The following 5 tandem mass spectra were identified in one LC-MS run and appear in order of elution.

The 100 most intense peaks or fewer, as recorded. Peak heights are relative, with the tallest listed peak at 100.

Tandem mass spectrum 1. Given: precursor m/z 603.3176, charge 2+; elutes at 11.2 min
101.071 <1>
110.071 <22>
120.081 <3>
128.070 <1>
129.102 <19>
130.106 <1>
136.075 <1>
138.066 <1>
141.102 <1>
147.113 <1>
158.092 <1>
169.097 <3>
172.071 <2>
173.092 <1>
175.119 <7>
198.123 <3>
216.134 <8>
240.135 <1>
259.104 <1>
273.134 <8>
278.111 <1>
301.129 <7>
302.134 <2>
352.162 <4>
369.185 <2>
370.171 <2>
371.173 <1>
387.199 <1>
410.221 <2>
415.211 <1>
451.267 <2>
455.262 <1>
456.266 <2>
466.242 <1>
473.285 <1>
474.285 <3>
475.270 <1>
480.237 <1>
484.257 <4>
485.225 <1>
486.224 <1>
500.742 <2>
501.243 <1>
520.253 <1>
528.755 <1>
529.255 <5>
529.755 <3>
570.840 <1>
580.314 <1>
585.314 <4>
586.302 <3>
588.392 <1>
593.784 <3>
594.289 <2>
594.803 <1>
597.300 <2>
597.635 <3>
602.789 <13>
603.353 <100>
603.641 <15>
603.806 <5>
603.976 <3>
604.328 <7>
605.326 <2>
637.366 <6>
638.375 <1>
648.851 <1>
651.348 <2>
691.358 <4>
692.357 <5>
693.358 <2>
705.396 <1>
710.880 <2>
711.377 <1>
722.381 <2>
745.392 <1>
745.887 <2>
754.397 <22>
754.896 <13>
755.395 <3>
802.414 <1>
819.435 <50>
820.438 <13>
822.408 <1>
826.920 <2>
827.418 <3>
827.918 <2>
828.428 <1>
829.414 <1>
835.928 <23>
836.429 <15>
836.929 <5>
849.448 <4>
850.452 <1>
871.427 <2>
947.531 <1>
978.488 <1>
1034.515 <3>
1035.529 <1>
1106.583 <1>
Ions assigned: immonium Y 136.075; y(1)-NH3 158.092; b(2) 172.071; y(1) 175.119; internal-PAA 240.135; b(3) 259.104; b(4)-H2O 369.185; b(4)-NH3 370.171; b(4) 387.199; y(7)^2 410.221; y(3) 451.267; b(5)-H2O 466.242; b(5) 484.257; y(4) 580.314; precursor-NH3^2 594.803; y(5) 651.348; y(6) 722.381; y(7)-NH3 802.414; y(7) 819.435; y(7) iso1 820.438; y(8) 947.531
Candidate sequences: {"GNSKPAAELYR": "firm, 99%"}

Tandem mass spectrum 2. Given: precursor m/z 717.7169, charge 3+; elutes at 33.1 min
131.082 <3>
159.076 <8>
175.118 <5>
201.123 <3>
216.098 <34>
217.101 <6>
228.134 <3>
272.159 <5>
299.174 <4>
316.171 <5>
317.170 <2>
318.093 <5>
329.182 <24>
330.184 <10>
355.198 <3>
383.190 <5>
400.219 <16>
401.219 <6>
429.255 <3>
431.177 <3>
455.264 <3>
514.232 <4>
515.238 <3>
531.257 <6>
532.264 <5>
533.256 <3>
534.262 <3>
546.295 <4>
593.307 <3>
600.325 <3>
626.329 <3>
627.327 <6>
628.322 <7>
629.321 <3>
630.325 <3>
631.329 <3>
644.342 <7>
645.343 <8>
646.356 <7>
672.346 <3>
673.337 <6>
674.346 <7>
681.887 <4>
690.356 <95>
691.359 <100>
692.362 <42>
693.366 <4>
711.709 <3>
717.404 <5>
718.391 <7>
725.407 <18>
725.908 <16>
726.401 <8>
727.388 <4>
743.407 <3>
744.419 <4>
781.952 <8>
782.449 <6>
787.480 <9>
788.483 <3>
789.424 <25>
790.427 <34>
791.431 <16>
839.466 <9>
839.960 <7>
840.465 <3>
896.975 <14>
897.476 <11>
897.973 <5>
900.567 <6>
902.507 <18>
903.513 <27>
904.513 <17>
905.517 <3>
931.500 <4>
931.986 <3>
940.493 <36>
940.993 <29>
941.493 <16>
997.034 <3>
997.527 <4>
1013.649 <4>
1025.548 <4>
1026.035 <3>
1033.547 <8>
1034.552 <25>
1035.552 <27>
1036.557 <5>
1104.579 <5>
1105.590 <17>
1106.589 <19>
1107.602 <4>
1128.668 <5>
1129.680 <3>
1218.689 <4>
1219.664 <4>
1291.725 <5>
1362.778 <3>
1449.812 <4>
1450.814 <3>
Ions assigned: a(2) 131.082; b(2) 159.076; y(1) 175.118; b(3) 272.159; internal-SDD 318.093; y(5)-NH3^2 329.182; internal-LSDD 431.177; y(4) 546.295; y(16)^3 627.327; y(11)^2 681.887; precursor-H2O^3 711.709; y(12)^2 725.407; y(12)^2 iso1 725.908; y(13)^2 781.952; y(13)^2 iso1 782.449; y(6) 787.480; y(6) iso1 788.483; y(14)^2 839.466; y(15)^2 896.975; y(15)^2 iso1 897.476; y(15)^2 iso2 897.973; y(7) 900.567; y(16)-H2O^2 931.500; y(16)-NH3^2 931.986; y(16)^2 940.493; y(16)^2 iso1 940.993; y(16)^2 iso2 941.493; y(17)^2 997.034; y(17)^2 iso1 997.527; y(8) 1013.649; y(18)^2 1025.548; y(9) 1128.668; y(9) iso1 1129.680; y(10) 1291.725; y(11) 1362.778; y(12) 1449.812; y(12) iso1 1450.814
Candidate sequences: {"TGLSDDISAYDLILKNKER": "firm, 99%"}
Looks chimeric with: TNLAMLVPPASYR, charge 2, m/z 716.88; its peaks: b(2) 216.098; b(4) 400.219; b(5) 531.257; y(5) 593.307; b(6) 644.342; y(6) 690.356; b(7) 743.407; y(7) 789.424; b(8) 840.465; y(8) 902.507; y(9) 1033.547

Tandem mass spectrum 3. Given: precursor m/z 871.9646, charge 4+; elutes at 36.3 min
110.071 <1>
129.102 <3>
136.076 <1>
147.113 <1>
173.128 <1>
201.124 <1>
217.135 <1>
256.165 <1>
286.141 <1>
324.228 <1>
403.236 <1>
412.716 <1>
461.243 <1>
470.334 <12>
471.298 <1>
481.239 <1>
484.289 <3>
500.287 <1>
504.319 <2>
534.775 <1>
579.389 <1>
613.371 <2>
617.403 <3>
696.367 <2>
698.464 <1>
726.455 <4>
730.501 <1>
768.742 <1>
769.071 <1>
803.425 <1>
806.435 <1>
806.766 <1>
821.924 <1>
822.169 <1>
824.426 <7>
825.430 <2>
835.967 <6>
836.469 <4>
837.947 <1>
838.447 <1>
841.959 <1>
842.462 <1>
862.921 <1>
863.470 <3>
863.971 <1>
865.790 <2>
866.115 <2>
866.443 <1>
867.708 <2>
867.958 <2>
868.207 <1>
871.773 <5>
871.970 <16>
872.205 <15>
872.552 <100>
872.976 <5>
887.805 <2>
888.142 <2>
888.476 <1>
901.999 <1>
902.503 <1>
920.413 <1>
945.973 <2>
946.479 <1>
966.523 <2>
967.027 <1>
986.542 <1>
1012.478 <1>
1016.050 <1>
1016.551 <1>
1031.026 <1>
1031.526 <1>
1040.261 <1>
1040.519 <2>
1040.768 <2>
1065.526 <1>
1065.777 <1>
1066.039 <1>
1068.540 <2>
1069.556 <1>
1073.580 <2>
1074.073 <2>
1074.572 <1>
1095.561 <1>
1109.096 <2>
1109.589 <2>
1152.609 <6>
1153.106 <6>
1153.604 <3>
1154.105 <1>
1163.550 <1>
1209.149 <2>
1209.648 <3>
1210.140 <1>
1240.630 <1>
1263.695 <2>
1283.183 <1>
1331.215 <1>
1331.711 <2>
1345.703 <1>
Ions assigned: y(1)-H2O 129.102; y(1) 147.113; internal-ADV 286.141; b(7)^2 412.716; b(8)^2 461.243; b(4) 484.289; b(9)^2 534.775; b(6) 696.367; y(22)^3 768.742; y(22)^3 iso1 769.071; y(23)^3 806.435; y(23)^3 iso1 806.766; b(7) 824.426; b(7) iso1 825.430; y(16)^2 837.947; y(16)^2 iso1 838.447; precursor-NH3^4 867.708; precursor-NH3^4 iso1 867.958; precursor-NH3^4 iso2 868.207; y(25)^3 887.805; y(25)^3 iso1 888.142; y(25)^3 iso2 888.476; y(17)^2 901.999; y(17)^2 iso1 902.503; y(18)^2 966.523; y(18)^2 iso1 967.027; y(19)^2 1016.050; y(19)^2 iso1 1016.551; b(9) 1068.540; y(20)^2 1073.580; y(20)^2 iso1 1074.073; y(20)^2 iso2 1074.572; y(21)^2 1109.096; y(21)^2 iso1 1109.589; y(22)^2 1152.609; y(22)^2 iso1 1153.106; y(22)^2 iso2 1153.604; y(22)^2 iso3 1154.105; y(23)^2 1209.149; y(23)^2 iso1 1209.648; y(23)^2 iso2 1210.140; y(25)^2 1331.215; y(25)^2 iso1 1331.711
Candidate sequences: {"RVDIPDQPFISADVEKVQTVERATSLAEGSVK": "good, 90%"}

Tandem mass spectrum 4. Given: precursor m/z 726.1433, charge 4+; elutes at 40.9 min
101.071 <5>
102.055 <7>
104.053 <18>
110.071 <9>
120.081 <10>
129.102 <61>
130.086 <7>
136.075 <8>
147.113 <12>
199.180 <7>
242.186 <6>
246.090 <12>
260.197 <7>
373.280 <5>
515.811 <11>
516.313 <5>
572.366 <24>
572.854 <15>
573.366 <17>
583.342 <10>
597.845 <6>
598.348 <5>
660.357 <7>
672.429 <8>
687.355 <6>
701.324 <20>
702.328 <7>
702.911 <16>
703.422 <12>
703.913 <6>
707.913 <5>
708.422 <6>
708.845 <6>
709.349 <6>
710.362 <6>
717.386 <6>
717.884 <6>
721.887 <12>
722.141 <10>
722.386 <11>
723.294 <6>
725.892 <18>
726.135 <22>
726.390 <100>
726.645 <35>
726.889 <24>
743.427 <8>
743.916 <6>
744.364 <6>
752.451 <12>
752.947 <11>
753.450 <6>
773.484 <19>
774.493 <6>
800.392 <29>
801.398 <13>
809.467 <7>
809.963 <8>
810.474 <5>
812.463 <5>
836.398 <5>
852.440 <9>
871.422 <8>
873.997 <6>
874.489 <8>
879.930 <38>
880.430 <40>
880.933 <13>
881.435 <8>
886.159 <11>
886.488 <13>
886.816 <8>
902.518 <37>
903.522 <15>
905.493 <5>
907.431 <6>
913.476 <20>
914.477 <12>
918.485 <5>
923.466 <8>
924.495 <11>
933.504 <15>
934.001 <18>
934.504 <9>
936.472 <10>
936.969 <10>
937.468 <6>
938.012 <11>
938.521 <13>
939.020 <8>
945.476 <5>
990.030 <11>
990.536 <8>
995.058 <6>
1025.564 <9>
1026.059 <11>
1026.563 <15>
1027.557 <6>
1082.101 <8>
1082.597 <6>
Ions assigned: immonium E 102.055; immonium M 104.053; immonium H 110.071; y(1)-H2O 129.102; y(1)-NH3 130.086; immonium Y 136.075; y(1) 147.113; y(2)-H2O 242.186; b(2) 246.090; y(2) 260.197; y(3) 373.280; y(9)^2 515.811; y(9)^2 iso1 516.313; y(19)^3 660.357; y(6) 672.429; y(13)^2 707.913; b(13)^2 708.845; b(13)^2 iso1 709.349; b(20)^3 710.362; precursor-NH3^4 721.887; precursor-NH3^4 iso1 722.141; precursor-NH3^4 iso2 722.386; precursor^4 726.135; y(14)^2 743.427; b(14)^2 744.364; y(7) 773.484; y(7) iso1 774.493; b(7) 852.440; b(17)-NH3^2 871.422; b(17)^2 879.930; b(17)^2 iso1 880.430; b(17)^2 iso2 880.933; b(17)^2 iso3 881.435; y(25)^3 886.159; y(25)^3 iso1 886.488; y(25)^3 iso2 886.816; y(8) 902.518; y(8) iso1 903.522; b(8) 923.466; y(18)-H2O^2 924.495; y(18)^2 933.504; y(18)^2 iso1 934.001; y(18)^2 iso2 934.504; b(18)^2 936.472; b(18)^2 iso1 936.969; b(18)^2 iso2 937.468; y(19)^2 990.030; y(19)^2 iso1 990.536; y(20)^2 1025.564; y(20)^2 iso1 1026.059; y(20)^2 iso2 1026.563; y(21)^2 1082.101; y(21)^2 iso1 1082.597
Candidate sequences: {"MNTTYKIAIGADHAGVDLKETVAELLK": "firm, 99%"}

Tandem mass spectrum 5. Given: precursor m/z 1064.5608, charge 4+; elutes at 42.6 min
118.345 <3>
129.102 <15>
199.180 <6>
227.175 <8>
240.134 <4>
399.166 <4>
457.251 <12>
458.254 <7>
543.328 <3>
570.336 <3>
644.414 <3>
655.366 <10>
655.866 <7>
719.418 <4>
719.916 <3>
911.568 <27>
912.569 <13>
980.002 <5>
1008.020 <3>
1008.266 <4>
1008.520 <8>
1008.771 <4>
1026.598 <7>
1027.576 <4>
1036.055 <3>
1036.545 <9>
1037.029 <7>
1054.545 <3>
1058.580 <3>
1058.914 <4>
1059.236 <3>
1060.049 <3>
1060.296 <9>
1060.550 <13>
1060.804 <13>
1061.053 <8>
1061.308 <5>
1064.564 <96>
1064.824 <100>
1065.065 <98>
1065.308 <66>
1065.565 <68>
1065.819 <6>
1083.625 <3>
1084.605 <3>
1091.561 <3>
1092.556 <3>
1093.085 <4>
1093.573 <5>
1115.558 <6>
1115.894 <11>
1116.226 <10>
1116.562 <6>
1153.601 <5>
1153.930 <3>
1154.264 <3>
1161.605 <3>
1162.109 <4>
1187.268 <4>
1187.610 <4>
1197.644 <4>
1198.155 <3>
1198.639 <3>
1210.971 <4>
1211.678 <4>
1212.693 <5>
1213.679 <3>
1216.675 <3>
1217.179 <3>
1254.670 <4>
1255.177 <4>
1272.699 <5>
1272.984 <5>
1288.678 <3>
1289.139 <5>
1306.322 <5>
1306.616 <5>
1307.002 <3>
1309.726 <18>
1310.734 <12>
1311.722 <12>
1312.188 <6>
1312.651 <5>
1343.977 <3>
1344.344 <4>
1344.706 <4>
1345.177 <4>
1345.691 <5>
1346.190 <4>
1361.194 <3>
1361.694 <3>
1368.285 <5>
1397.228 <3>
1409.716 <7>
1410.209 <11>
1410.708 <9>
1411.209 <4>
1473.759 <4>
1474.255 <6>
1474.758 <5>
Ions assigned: a(2) 199.180; b(2) 227.175; internal-PWD 399.166; y(6) 644.414; y(12)^2 655.366; y(12)^2 iso1 655.866; y(13)^2 719.418; y(13)^2 iso1 719.916; y(9) 911.568; y(9) iso1 912.569; y(37)^4 1008.020; y(37)^4 iso1 1008.266; y(37)^4 iso2 1008.520; y(37)^4 iso3 1008.771; y(10) 1026.598; y(18)^2 1036.545; precursor-H2O^4 1060.049; precursor-NH3^4 1060.296; precursor-NH3^4 iso1 1060.550; precursor-NH3^4 iso2 1060.804; precursor-NH3^4 iso3 1061.053; precursor^4 1064.564; precursor^4 iso1 1064.824; y(19)^2 1093.085; b(30)^3 1115.558; b(30)^3 iso1 1115.894; b(30)^3 iso2 1116.226; b(30)^3 iso3 1116.562; y(20)^2 1161.605; y(20)^2 iso1 1162.109; y(11) 1212.693; y(22)^2 1254.670; y(22)^2 iso1 1255.177; y(12) 1309.726; y(12) iso1 1310.734; b(25)^2 1345.177; y(24)^2 1361.194; y(24)^2 iso1 1361.694; b(26)^2 1409.716; b(26)^2 iso1 1410.209; b(26)^2 iso2 1410.708; b(26)^2 iso3 1411.209; b(27)^2 1473.759; b(27)^2 iso1 1474.255; b(27)^2 iso2 1474.758
Candidate sequences: {"ILLTGQATHADTIQAVNDAHIDNYLEKPWDPAVLLATAR": "firm, 99%"}
Looks chimeric with: KLSDILLGEKIPLDVVNEQTGEIIIPANR, charge 3, m/z 1063.27; its peaks: y(4) 457.251; y(5) 570.336; y(10) 1083.625; y(11) 1211.678

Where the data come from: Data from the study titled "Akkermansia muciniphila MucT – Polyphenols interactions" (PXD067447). Taxonomy: Akkermansia muciniphila ATCC BAA-835. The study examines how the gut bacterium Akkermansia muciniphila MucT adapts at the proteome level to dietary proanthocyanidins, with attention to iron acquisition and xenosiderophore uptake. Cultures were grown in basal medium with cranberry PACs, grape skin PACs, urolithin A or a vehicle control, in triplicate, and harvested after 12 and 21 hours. Sample details: strain: MucT (ATCC BAA-835); material: cells; medium: basal medium; treatment: vehicle control; time: 21 h. Proteolytic enzyme: trypsin. Note that the data were acquired on Orbitrap Exploris 480 with HCD fragmentation.